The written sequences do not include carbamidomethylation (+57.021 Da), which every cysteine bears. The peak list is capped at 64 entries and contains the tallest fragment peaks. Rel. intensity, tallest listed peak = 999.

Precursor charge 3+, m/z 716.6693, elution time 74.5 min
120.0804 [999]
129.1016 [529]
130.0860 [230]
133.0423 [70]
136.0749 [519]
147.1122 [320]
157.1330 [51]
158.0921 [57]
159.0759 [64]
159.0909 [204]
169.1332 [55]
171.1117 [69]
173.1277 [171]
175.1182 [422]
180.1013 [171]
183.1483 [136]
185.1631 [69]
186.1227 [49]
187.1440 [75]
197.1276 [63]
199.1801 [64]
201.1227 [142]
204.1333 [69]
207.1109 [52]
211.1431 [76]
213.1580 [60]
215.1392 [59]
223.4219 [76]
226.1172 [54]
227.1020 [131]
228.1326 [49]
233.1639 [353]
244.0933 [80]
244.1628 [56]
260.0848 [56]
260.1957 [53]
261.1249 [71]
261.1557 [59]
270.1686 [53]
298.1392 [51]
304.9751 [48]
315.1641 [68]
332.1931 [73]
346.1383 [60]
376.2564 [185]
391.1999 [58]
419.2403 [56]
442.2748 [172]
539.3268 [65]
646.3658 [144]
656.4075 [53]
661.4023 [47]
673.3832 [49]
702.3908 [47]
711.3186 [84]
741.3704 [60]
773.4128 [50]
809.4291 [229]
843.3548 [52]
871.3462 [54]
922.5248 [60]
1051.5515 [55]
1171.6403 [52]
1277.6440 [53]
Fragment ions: 175.1182: y1 +R, 419.2403: y3 +MI, 646.3658: y5 +NI, 809.4291: y6 +Y, 1051.5515: y8 +EL, 1277.6440: y10 +PE, 711.3186: b6, 871.3462: b7 +C, 158.0921: y1-NH3, 843.3548: a7, 133.0423: imm(C(cam)), 136.0749: imm(Y)
Suggested sequence: MPRPDNCPEELYNIMIR (high, 99%)
Molecular formula: C91H146N26O28S3 | Mass error: -4.7 ppm | Intensity explained: 23% | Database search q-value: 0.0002 | Protein: Tyrosine-protein kinase HCK (Hck, P08103) | Protein positions: 474-490 | Species: Mus musculus | Order taken from the database: M1-N6, P8-E9, E10-L11, N13-I14, M15-I16

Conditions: The biological source of the sample is Mus musculus. Proteomic profiling of mouse male germ cells isolated at nine sub-stages of spermatogenesis, from spermatogonia through meiosis to round spermatids. Each sample's peptides were split into five high-pH fractions and each fraction was analysed three times. Sample details: material: male germ cells; fraction: fraction 3. Protease: trypsin. How were the spectra acquired? On Q Exactive HF, using HCD.